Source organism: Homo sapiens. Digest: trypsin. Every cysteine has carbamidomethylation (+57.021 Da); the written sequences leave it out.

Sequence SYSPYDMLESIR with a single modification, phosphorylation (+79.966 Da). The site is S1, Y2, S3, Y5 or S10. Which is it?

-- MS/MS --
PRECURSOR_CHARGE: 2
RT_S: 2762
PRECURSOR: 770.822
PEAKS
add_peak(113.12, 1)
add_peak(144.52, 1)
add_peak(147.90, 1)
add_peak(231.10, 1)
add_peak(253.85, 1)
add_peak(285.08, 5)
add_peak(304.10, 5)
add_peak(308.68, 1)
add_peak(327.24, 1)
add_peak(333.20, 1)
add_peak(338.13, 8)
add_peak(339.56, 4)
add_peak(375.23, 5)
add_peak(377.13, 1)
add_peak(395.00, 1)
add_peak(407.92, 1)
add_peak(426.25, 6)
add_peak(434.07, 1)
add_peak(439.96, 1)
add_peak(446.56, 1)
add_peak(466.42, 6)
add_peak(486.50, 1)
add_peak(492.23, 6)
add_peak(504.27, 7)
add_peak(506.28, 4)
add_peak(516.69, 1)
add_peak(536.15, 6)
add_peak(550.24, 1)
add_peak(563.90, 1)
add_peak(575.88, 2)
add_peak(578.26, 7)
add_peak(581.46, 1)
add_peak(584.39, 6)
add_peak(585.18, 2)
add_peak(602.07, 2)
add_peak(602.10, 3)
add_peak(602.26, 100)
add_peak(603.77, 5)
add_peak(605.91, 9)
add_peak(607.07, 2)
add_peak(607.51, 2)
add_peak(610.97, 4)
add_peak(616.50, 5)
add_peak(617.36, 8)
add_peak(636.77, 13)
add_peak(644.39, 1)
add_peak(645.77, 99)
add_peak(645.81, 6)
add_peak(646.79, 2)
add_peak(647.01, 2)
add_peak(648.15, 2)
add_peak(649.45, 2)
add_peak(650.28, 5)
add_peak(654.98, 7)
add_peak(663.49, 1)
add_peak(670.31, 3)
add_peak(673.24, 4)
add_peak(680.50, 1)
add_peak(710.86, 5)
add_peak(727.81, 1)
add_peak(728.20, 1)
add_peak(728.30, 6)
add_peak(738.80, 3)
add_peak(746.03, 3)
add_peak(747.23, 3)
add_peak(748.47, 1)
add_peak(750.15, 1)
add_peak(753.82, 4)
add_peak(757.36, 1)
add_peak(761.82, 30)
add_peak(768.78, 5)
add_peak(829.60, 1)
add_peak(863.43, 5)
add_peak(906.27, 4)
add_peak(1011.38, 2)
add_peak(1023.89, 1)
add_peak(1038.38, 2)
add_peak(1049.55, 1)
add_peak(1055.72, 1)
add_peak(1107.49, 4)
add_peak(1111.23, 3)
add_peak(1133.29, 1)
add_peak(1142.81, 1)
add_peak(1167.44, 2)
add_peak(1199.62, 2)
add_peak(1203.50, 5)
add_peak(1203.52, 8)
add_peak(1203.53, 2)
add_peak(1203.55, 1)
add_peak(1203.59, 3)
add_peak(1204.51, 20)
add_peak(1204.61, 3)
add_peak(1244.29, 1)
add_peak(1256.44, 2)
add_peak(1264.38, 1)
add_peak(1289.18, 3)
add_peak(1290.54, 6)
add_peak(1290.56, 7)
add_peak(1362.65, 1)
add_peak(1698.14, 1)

Result: site Y5, SYSPY[Phospho]DMLESIR. For b3 at 338.13, y9++ at 602.26 and y9 at 1203.52, Y5 gives a match and placement on S3 gives none. What is seen for y9++ at 602.26, y10++ at 645.77 and y9 at 1203.52 fits Y5 and does not fit Y2. Checked against y9++ at 602.26, y10++ at 645.77 and y9 at 1203.52: Y5 fits, no fit for S1.

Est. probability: 99%
Ions assigned:
* 375.23 = y3 +SIR
* 504.27 = y4 +E
* 617.36 = y5 +L
* 863.43 = y7 +DM
* 1203.52 = y9 +PY[Phospho]
* 602.26 = y9++
* 1290.54 = y10 +S
* 645.77 = y10++
* 338.13 = b3 +SYS
* 636.77 = y10-H2O++
* 906.27 = b7-H2O
* 761.82 = parent-H2O++